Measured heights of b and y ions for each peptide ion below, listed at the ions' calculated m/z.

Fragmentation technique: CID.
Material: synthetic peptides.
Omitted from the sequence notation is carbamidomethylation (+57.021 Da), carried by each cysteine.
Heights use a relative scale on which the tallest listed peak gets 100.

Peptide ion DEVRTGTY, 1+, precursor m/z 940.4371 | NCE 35
283.129/1 <y2+>
340.150/1 <y3+>
344.145/1 <b3+>
441.198/1 <y4+>
500.246/5 <b4+>
597.299/1 <y5+>
601.294/1 <b5+>
658.315/1 <b6+>
696.367/100 <y6+>
759.363/5 <b7+>
825.410/51 <y7+>

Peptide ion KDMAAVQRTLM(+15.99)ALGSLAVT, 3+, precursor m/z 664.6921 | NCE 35
219.134/2 <y2+>
244.129/1 <b2+>
259.126/1 <b5++>
290.171/1 <y3+>
375.170/1 <b3+>
403.255/1 <y4+>
446.207/1 <b4+>
450.740/1 <b8++>
490.287/1 <y5+>
501.263/1 <b9++>
517.244/1 <b5+>
547.309/1 <y6+>
557.805/1 <b10++>
616.312/7 <b6+>
631.323/3 <b11++>
666.842/1 <b12++>
688.882/1 <y13++>
723.384/9 <b13++>
731.430/1 <y8+>
738.416/1 <y14++>
744.371/1 <b7+>
751.895/3 <b14++>
773.935/1 <y15++>
795.411/7 <b15++>
809.453/1 <y16++>
851.953/22 <b16++>
874.974/1 <y17++>
878.465/3 <y9+>
887.471/100 <b17++>
900.472/1 <b8+>
932.487/1 <y18++>
937.005/70 <b18++>
991.549/1 <y10+>
1001.520/1 <b9+>
1092.597/1 <y11+>
1114.604/1 <b10+>
1261.639/1 <b11+>
1376.757/1 <y13+>

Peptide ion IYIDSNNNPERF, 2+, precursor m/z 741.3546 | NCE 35
277.155/22 <b2+>
322.187/11 <y2+>
388.688/1 <y6++>
390.239/6 <b3+>
445.709/1 <y7++>
451.230/4 <y3+>
505.266/10 <b4+>
546.739/2 <y9++>
548.283/100 <y4+>
592.298/3 <b5+>
603.281/39 <y10++>
658.815/85 <b11++>
662.326/21 <y5+>
684.813/9 <y11++>
706.341/3 <b6+>
776.369/12 <y6+>
820.384/7 <b7+>
890.411/12 <y7+>
934.427/29 <b8+>
977.444/25 <y8+>
1031.479/2 <b9+>
1092.470/42 <y9+>
1160.522/7 <b10+>
1205.555/39 <y10+>
1316.623/1 <b11+>
1368.618/1 <y11+>

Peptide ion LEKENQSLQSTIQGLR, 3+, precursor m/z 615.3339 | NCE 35
175.119/5 <y1+>
186.118/1 <b3++>
237.145/2 <y4++>
243.134/17 <b2+>
288.203/5 <y2+>
293.687/13 <y5++>
344.211/9 <y6++>
345.224/21 <y3+>
371.229/11 <b3+>
371.690/11 <b6++>
415.206/7 <b7++>
451.756/23 <y8++>
471.748/22 <b8++>
473.283/67 <y4+>
500.271/34 <b4+>
508.298/18 <y9++>
535.777/29 <b9++>
579.293/67 <b10++>
586.367/100 <y5+>
614.314/1 <b5+>
629.817/13 <b11++>
686.359/43 <b12++>
687.415/51 <y6+>
737.386/11 <y13++>
742.373/14 <b6+>
750.389/21 <b13++>
774.447/61 <y7+>
801.434/47 <y14++>
829.405/25 <b7+>
835.441/20 <b15++>
902.505/42 <y8+>
942.489/24 <b8+>
1015.589/3 <y9+>
1070.548/6 <b9+>
1102.621/9 <y10+>
1157.580/3 <b10+>
1230.680/1 <y11+>
1258.627/1 <b11+>
1371.711/1 <b12+>

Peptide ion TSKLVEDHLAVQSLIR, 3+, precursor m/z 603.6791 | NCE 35
175.119/4 <y1+>
189.087/4 <b2+>
201.147/3 <y3++>
265.171/2 <b5++>
288.203/6 <y2+>
308.692/1 <y5++>
317.182/6 <b3+>
358.227/8 <y6++>
387.206/3 <b7++>
393.745/3 <y7++>
401.287/9 <y3+>
430.266/11 <b4+>
450.287/6 <y8++>
455.735/40 <b8++>
488.319/27 <y4+>
512.277/43 <b9++>
518.817/27 <y9++>
529.334/19 <b5+>
576.330/97 <y10++>
597.330/67 <b11++>
616.378/32 <y5+>
640.852/11 <y11++>
658.377/15 <b6+>
661.359/15 <b12++>
690.386/50 <y12++>
715.446/48 <y6+>
746.928/83 <y13++>
761.417/18 <b14++>
773.404/20 <b7+>
786.483/100 <y7+>
810.975/47 <y14++>
817.959/11 <b15++>
854.491/11 <y15++>
899.567/19 <y8+>
910.463/14 <b8+>
1023.547/2 <b9+>
1036.626/1 <y9+>
1094.584/1 <b10+>
1151.653/1 <y10+>
1193.652/1 <b11+>
1321.711/1 <b12+>

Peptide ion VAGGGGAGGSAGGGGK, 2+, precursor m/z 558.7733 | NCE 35
171.113/4 <b2+>
228.134/1 <b3+>
261.156/3 <y3+>
285.156/3 <b4+>
318.177/2 <y4+>
324.159/1 <y9++>
342.177/5 <b5+>
375.199/7 <y5+>
399.199/7 <b6+>
416.699/3 <y12++>
445.210/10 <y13++>
446.236/11 <y6+>
470.236/27 <b7+>
473.720/100 <y14++>
509.239/20 <y15++>
533.268/5 <y7+>
590.289/11 <y8+>
647.311/69 <y9+>
718.348/16 <y10+>
742.348/4 <b11+>
775.369/18 <y11+>
799.369/6 <b12+>
832.391/17 <y12+>
856.391/1 <b13+>
889.412/10 <y13+>
946.434/32 <y14+>
970.434/2 <b15+>
1017.471/2 <y15+>

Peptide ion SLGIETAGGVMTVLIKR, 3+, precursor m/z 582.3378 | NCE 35
175.119/1 <y1+>
201.123/7 <b2+>
258.145/5 <b3+>
265.195/1 <y4++>
303.214/1 <y2+>
314.729/1 <y5++>
365.253/1 <y6++>
371.229/6 <b4+>
416.298/1 <y3+>
430.773/1 <y7++>
480.307/1 <y8++>
500.271/3 <b5+>
508.818/1 <y9++>
529.382/1 <y4+>
537.329/9 <y10++>
601.319/1 <b6+>
623.371/12 <y12++>
628.450/1 <y5+>
672.356/1 <b7+>
687.892/78 <y13++>
729.378/1 <b8+>
729.498/1 <y6+>
744.434/10 <y14++>
772.945/100 <y15++>
785.947/1 <b16++>
786.399/1 <b9+>
829.487/1 <y16++>
860.539/1 <y7+>
885.468/1 <b10+>
959.607/1 <y8+>
1016.508/1 <b11+>
1016.628/1 <y9+>
1073.650/1 <y10+>
1117.556/1 <b12+>
1144.687/1 <y11+>
1329.708/1 <b14+>
1442.792/1 <b15+>

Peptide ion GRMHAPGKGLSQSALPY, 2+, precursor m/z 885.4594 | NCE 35
279.134/3 <y2+>
345.170/1 <b3+>
392.218/1 <y3+>
418.221/1 <b8++>
463.255/1 <y4+>
482.229/8 <b4+>
503.274/1 <b10++>
532.293/1 <y10++>
550.287/1 <y5+>
553.266/32 <b5+>
560.803/1 <y11++>
609.330/1 <y12++>
610.819/1 <b12++>
644.848/1 <y13++>
650.319/1 <b6+>
654.336/1 <b13++>
678.346/1 <y6+>
689.854/6 <b14++>
707.341/1 <b7+>
713.378/1 <y14++>
746.396/100 <b15++>
765.378/1 <y7+>
794.922/7 <b16++>
835.436/7 <b8+>
892.457/1 <b9+>
935.483/1 <y9+>
1005.541/4 <b10+>
1063.578/1 <y10+>
1092.573/1 <b11+>
1120.600/1 <y11+>
1217.652/12 <y12+>
1220.632/2 <b12+>
1288.690/2 <y13+>
1307.664/1 <b13+>
1378.701/3 <b14+>
1425.749/1 <y14+>
1491.785/12 <b15+>
1556.789/1 <y15+>

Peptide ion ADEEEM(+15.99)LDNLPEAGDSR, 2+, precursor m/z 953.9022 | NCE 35
316.114/1 <b3+>
377.178/1 <y3+>
434.199/6 <y4+>
445.157/1 <b4+>
505.237/7 <y5+>
537.247/1 <y10++>
574.199/1 <b5+>
634.279/2 <y6+>
667.306/1 <y12++>
721.234/3 <b6+>
731.332/100 <y7+>
796.349/1 <y14++>
834.319/6 <b7+>
844.416/12 <y8+>
860.870/3 <y15++>
918.384/2 <y16++>
958.459/1 <y9+>
1063.388/5 <b9+>
1073.486/11 <y10+>
1176.473/54 <b10+>
1186.570/6 <y11+>
1273.525/1 <b11+>
1333.605/3 <y12+>
1402.568/4 <b12+>
1462.648/2 <y13+>
1473.605/4 <b13+>
1530.626/1 <b14+>
1591.690/1 <y14+>
1645.653/2 <b15+>
1732.685/1 <b16+>